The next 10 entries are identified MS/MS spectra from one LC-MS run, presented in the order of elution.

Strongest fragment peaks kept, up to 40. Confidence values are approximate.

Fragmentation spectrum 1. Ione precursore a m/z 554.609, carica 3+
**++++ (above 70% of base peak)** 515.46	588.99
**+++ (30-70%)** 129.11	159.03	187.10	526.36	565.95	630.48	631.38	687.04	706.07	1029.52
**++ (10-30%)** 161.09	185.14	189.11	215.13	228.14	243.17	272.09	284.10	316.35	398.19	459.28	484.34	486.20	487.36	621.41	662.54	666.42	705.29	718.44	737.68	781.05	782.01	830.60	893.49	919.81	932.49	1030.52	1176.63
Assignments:
* 316.35 = y5++
* 932.49 = y7 +WD
* 1029.52 = y8 +P
* 515.46 = y8++
* 630.48 = y10++ +ET
* 687.04 = y11++ +L
* 737.68 = y12++ +T
* 781.05 = y13++ +S
* 189.11 = b2 +TS
* 129.11 = y1-H2O
* 621.41 = y10-H2O++
* 272.09 = b3-H2O
* 161.09 = a2
* 565.95 = y9++ or b10++
* 159.03 = immonium W
* 1030.52 = y8 iso1
What it could be:
#1 TSTLETPWDVRNDK: 0.99
Chemical formula: C71H112N20O26; Intensity explained: 48%

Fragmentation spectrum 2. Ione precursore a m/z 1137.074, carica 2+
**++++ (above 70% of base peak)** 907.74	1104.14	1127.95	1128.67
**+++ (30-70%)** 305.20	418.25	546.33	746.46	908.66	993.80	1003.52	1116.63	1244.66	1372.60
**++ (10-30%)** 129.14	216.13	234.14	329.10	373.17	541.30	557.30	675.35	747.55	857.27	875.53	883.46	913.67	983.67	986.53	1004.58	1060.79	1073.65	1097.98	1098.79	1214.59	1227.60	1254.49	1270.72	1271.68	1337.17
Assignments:
* 234.14 = y2 +SK
* 305.20 = y3 +A
* 418.25 = y4 +L
* 546.33 = y6 +GA
* 675.35 = y7 +E
* 746.46 = y8 +A
* 875.53 = y9 +E
* 1003.52 = y10 +Q
* 1116.63 = y11 +I
* 1244.66 = y12 +Q
* 1372.60 = y13 +Q
* 329.10 = b3 +QLS
* 1270.72 = b11
* 129.14 = y1-H2O
* 216.13 = y2-H2O
* 986.53 = y10-NH3
* 1227.60 = y12-NH3
* 541.30 = b5-NH3
* 883.46 = b8-H2O
* 1127.95 = precursor-H2O++
* 747.55 = y8 iso1
* 1004.58 = y10 iso1
* 1271.68 = b11 iso1
What it could be:
#1 QLSQTQSQQQIQEAEGALASK: 0.99
Chemical formula: C93H157N29O37; Intensity explained: 55%

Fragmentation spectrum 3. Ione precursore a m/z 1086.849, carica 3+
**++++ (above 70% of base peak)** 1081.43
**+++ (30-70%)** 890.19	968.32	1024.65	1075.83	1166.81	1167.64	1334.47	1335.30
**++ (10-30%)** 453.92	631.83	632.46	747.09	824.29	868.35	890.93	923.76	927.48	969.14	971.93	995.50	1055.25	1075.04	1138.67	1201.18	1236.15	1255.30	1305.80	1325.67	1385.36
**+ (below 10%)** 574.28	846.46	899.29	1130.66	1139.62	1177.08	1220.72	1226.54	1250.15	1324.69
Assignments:
* 453.92 = y8++
* 631.83 = y11++ +VQE
* 824.29 = y16++
* 868.35 = y17++ +S
* 968.32 = y19++ +SL
* 1166.81 = y23++
* 1334.47 = y26++ +PTH
* 890.19 = y26+++
* 923.76 = y27+++ +T
* 995.50 = y30+++ +AGS
* 1024.65 = y31+++ +S
* 927.48 = b10
* 1081.43 = b12 +GP
* 1324.69 = b14 +QD
* 1177.08 = b25++
* 574.28 = b7-H2O
What it could be:
#1 STSAGSTPTHGPQDSLSGVGGDVQEAFAQGTRR: 0.90
Chemical formula: C133H212N44O52; Intensity explained: 53%

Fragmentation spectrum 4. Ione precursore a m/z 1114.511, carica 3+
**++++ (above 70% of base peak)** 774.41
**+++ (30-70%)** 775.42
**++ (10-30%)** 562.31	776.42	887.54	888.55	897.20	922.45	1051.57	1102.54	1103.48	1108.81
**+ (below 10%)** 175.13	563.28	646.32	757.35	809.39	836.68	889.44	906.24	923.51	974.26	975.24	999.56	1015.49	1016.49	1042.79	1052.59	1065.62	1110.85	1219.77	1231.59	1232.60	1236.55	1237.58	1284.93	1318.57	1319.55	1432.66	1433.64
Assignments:
* 175.13 = y1 +R
* 562.31 = y5
* 774.41 = y7 +PD
* 887.54 = y8 +I
* 1015.49 = y9 +Q
* 1102.54 = y10 +S
* 1231.59 = y11 +E
* 1318.57 = y12 +S
* 1432.66 = y13 +N
* 646.32 = b5
* 809.39 = b6 +Y
* 922.45 = b7 +I
* 1051.57 = b8 +E
* 1236.55 = b10 +GQ
* 906.24 = b16++
* 757.35 = y7-NH3
* 897.20 = b16-H2O++
* 563.28 = y5 iso1
* 775.42 = y7 iso1
* 923.51 = b7 iso1
* 1016.49 = y9 iso1
* 1052.59 = b8 iso1
* 1103.48 = y10 iso1
* 1237.58 = b10 iso1
What it could be:
#1 TRSWDYIEGQTEATATVNSESQIPDSNGER: 0.99
Chemical formula: C138H213N41O56; Intensity explained: 74%

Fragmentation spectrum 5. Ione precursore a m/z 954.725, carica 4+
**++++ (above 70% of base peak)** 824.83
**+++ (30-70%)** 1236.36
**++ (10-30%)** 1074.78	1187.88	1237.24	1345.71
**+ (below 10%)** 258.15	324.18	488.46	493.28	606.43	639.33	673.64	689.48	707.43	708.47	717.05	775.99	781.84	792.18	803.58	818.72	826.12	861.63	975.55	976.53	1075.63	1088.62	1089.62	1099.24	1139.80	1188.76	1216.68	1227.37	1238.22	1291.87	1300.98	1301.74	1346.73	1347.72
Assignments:
* 803.58 = y14++
* 1074.78 = y19++
* 1187.88 = y21++ +PE
* 792.18 = y21+++
* 1236.36 = y22++ +P
* 824.83 = y22+++
* 493.28 = b4
* 606.43 = b5 +I
* 707.43 = b6 +T
* 975.55 = b10
* 1088.62 = b11 +L
* 1216.68 = b12 +Q
* 1345.71 = b13 +E
* 258.15 = y2-NH3
* 689.48 = b6-H2O
* 708.47 = b6 iso1
* 976.53 = b10 iso1
* 1089.62 = b11 iso1
* 1346.73 = b13 iso1
What it could be:
#1 ELLHITPGGGLQEPPEPSQDDNPTQVRWPGSAHQK: 0.90
Chemical formula: C166H255N49O55; Intensity explained: 73%

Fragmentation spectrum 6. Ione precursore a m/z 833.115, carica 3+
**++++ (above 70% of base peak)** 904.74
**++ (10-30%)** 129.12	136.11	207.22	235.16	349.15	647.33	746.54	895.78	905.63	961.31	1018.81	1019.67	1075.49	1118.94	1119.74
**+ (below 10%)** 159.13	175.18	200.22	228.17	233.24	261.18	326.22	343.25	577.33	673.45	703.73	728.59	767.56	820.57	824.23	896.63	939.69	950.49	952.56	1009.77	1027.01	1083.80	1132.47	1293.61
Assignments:
* 820.57 = y14++
* 904.74 = y16++ +PA
* 961.31 = y17++ +I
* 1018.81 = y18++ +D
* 1075.49 = y19++ +I
* 1132.47 = y20++ +N
* 235.16 = b2 +AY
* 349.15 = b3 +N
* 175.18 = b3++
* 577.33 = b5 +ID
* 129.12 = y1-H2O
* 895.78 = y16-H2O++
* 1009.77 = y18-H2O++
* 207.22 = a2
* 136.11 = immonium Y
What it could be:
#1 AYNIDIPATQQTTHIEALLEKK: 0.90
Chemical formula: C111H181N29O36; Intensity explained: 56%

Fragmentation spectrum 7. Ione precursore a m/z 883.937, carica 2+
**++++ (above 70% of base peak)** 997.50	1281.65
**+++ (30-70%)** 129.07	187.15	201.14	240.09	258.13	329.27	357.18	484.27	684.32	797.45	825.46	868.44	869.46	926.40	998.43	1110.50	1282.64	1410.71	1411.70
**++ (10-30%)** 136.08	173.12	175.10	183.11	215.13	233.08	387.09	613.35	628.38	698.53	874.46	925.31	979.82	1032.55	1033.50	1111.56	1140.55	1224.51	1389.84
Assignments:
* 484.27 = y4
* 613.35 = y5 +E
* 684.32 = y6 +A
* 797.45 = y7 +L
* 868.44 = y8 +A
* 997.50 = y9 +E
* 1110.50 = y10 +L
* 1224.51 = y11 +N
* 1281.65 = y12 +G
* 1410.71 = y13 +E
* 201.14 = b2 +VT
* 258.13 = b3 +G
* 357.18 = b4 +V
* 129.07 = y1-H2O
* 233.08 = y2-NH3
* 183.11 = b2-H2O
* 240.09 = b3-H2O
* 173.12 = a2
* 329.27 = a4
* 136.08 = immonium Y
* 869.46 = y8 iso1
* 998.43 = y9 iso1
* 1111.56 = y10 iso1
* 1282.64 = y12 iso1
* 1411.70 = y13 iso1
What it could be:
#1 VTGVEGNLEALAEYACK: 0.99
Chemical formula: C76H123N19O27S; Intensity explained: 73%

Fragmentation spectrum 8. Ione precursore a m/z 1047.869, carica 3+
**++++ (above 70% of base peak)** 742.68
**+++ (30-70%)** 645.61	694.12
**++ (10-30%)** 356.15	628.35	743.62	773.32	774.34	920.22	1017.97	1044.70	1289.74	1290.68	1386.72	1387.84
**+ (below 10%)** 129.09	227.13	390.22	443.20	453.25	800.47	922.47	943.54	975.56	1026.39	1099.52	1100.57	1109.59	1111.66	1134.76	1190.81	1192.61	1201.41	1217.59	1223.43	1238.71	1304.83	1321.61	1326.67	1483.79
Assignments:
* 390.22 = y3 +QSR
* 1192.61 = y10
* 1289.74 = y11 +P
* 645.61 = y11++
* 1386.72 = y12 +P
* 694.12 = y12++
* 1483.79 = y13 +P
* 742.68 = y13++
* 920.22 = y16++ +PEE
* 800.47 = b7
* 975.56 = b18++
* 453.25 = b4-H2O
* 1099.52 = b10-H2O
* 443.20 = a4 or b8-H2O++
* 1290.68 = y11 iso1
* 1387.84 = y12 iso1
What it could be:
#1 NVKEETVCLTVSPEEPPPPGQLFFLQSR: 0.90
Chemical formula: C141H221N35O44S; Intensity explained: 57%

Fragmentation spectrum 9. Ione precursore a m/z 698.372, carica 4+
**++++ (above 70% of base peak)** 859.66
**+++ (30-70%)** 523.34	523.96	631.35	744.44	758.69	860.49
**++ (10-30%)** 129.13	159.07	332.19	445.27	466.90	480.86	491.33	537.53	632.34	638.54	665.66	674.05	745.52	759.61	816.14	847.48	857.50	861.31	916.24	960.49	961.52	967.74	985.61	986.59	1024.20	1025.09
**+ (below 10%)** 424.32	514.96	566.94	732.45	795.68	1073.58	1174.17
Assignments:
* 332.19 = y3 +NAK
* 445.27 = y4 +I
* 631.35 = y6 +GE
* 744.44 = y7 +L
* 857.50 = y8 +L
* 985.61 = y10 +GA
* 665.66 = y13++ +ESK
* 758.69 = y14++ +W
* 816.14 = y15++ +D
* 859.66 = y16++ +S
* 916.24 = y17++ +I
* 491.33 = b4
* 732.45 = b6 +LK
* 847.48 = b7 +D
* 424.32 = b7++
* 960.49 = b8 +L
* 480.86 = b8++
* 1073.58 = b9 +I
* 537.53 = b9++
* 638.54 = b11++ +SD
* 967.74 = b17++
* 1024.20 = b18++ +L
* 129.13 = y1-H2O
* 159.07 = immonium W
* 632.34 = y6 iso1
* 745.52 = y7 iso1
* 961.52 = b8 iso1
* 986.59 = y10 iso1
What it could be:
#1 (pyro)-QIEHLKDLISDWESKGALLGEINAK: 0.99
Chemical formula: C125H200N32O40; Intensity explained: 74%

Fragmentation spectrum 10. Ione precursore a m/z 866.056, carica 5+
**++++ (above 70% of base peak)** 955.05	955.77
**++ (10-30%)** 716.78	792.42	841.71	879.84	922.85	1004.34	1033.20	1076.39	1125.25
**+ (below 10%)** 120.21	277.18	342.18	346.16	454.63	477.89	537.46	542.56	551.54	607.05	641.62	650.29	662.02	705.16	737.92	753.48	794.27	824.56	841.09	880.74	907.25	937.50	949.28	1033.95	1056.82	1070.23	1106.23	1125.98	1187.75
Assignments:
* 346.16 = y6++
* 794.27 = y14++
* 907.25 = y16++ +PE
* 1056.82 = y19++ +EGL
* 705.16 = y19+++
* 1106.23 = y20++ +V
* 1187.75 = y21++ +Y
* 792.42 = y21+++
* 879.84 = y23+++ +DF
* 922.85 = y24+++ +E
* 955.05 = y25+++ +P
* 1004.34 = y26+++ +F
* 1033.20 = y27+++ +S
* 1125.25 = y29+++ +FE
* 841.71 = b8
* 477.89 = b9++ +L
* 551.54 = b10++ +F
* 824.56 = b8-NH3
* 120.21 = immonium F
What it could be:
#1 QAVKVPFALFESFPEDFYVEGLPEGVPFRRPSTFGIPR: 0.90
Chemical formula: C206H301N49O54; Intensity explained: 55%

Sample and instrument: The sample originates from Mus musculus. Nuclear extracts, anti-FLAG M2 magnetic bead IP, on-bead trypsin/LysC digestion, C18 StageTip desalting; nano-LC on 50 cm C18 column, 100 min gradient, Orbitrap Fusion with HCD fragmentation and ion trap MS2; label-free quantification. Sample details: strain: TX1072 female embryonic stem cell line or derived clone; material: embryonic stem cell nuclear extract; extract: anti-FLAG immunoprecipitation, on-bead digest. Cleavage enzyme: trypsin. Instrument and fragmentation method: Orbitrap Fusion, HCD. Expect fragment mass errors of up to 0.5 m/z.